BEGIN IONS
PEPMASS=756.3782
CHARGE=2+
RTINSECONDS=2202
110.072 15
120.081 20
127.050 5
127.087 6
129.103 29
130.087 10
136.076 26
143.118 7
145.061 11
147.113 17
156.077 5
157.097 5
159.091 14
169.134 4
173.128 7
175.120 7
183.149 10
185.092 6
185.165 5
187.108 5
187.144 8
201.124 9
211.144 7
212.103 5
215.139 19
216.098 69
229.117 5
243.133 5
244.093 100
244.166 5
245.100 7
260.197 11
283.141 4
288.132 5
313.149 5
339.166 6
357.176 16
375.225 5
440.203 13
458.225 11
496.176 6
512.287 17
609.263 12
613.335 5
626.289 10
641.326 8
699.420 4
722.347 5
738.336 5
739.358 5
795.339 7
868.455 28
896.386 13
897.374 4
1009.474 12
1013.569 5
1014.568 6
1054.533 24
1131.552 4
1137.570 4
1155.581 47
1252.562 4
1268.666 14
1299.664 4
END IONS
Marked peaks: 147.113 (y1), 260.197 (y2), 375.225 (y3), 512.287 (y4), 641.326 (y5), 868.455 (y7), 1054.533 (y8), 1155.581 (y9), 1268.666 (y10), 244.093 (b2), 357.176 (b3), 458.225 (b4), 1252.562 (b10), 129.103 (y1-H2O), 130.087 (y1-NH3), 738.336 (y6-NH3), 1137.570 (y9-H2O), 339.166 (b3-H2O), 626.289 (b5-H2O), 145.061 (a1), 216.098 (a2), 187.144 (internal IT-CO), 201.124 (internal DI-CO), 215.139 (internal IT), 229.117 (internal DI), 288.132 (internal TW), 496.176 (internal NEHD), 110.072 (imm H), 159.091 (imm W)
Likeliest peptide: (cam)-DAITWLNEHDIK, about even; D(cam)AITWLNEHDIK, less likely

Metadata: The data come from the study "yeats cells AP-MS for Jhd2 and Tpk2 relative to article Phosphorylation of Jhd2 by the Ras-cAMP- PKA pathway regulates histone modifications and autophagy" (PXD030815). Taxon: Saccharomyces cerevisiae. Recorded for this sample: material: affinity-purified protein complexes from cell lysate; medium: YPD rich medium; time: grown to OD600 1.0; extract: anti-FLAG or IgG bead affinity purification, on-bead trypsin digest. The proteins were cleaved with trypsin. Acquisition: HCD on Q Exactive HF.